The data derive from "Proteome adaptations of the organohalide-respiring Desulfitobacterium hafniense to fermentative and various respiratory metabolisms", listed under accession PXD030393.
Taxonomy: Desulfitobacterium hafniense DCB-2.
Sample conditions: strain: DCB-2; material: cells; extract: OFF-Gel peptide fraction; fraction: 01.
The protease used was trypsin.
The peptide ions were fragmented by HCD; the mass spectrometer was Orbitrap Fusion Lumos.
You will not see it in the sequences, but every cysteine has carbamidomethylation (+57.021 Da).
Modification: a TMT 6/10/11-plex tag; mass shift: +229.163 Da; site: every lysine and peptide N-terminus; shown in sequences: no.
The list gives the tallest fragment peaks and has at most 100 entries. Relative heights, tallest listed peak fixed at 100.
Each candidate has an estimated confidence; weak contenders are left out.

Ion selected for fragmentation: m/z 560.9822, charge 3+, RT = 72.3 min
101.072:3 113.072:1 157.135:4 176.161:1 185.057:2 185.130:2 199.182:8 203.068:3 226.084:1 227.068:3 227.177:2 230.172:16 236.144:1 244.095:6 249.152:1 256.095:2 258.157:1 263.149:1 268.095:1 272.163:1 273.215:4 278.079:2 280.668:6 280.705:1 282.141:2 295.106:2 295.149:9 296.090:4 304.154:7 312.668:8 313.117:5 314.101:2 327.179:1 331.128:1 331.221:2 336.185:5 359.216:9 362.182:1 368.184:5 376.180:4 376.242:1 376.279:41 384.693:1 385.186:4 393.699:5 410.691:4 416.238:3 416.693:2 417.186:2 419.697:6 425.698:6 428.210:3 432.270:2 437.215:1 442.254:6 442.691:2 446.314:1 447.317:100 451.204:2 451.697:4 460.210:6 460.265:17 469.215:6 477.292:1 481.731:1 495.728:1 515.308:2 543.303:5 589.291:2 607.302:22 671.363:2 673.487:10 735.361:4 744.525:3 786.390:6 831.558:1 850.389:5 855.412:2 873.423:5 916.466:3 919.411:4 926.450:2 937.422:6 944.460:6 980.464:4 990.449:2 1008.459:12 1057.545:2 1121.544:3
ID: ETM(+15.99)QDSALIAK
Confidence in the match: confident, 99%
Close rivals: nothing close
Modifications: oxidation on M3
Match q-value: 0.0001
Observed mass: 1679.925 Da
Ions assigned:
m/z 447.317: y2
m/z 376.279: y1
m/z 607.302: b3
m/z 460.265: b2
m/z 230.172: tag ion
m/z 1008.459: b7
m/z 673.487: y4
m/z 359.216: b1
m/z 199.182: internal-LI-28
m/z 944.460: b7-64
m/z 244.095: internal-QD
m/z 786.390: b5-64
m/z 937.422: b6
m/z 442.254: b2-18
m/z 313.117: internal-QDS-18
m/z 543.303: b3-64
m/z 873.423: b6-64
m/z 850.389: b5
m/z 735.361: b4
m/z 919.411: b6-18
m/z 980.464: a7
m/z 157.135: internal-AL-28
m/z 203.068: internal-DS
m/z 1121.544: b8
m/z 101.072: Imm-Q
m/z 744.525: y5
m/z 331.221: a1
m/z 990.449: b7-18
m/z 671.363: b4-64
m/z 185.130: internal-AL
m/z 185.057: internal-DS-18
m/z 432.270: a2
m/z 1057.545: b8-64
m/z 227.177: internal-LI
m/z 589.291: b3-18
m/z 831.558: y6
m/z 331.128: internal-QDS
m/z 272.163: internal-SAL
m/z 280.705: y3^2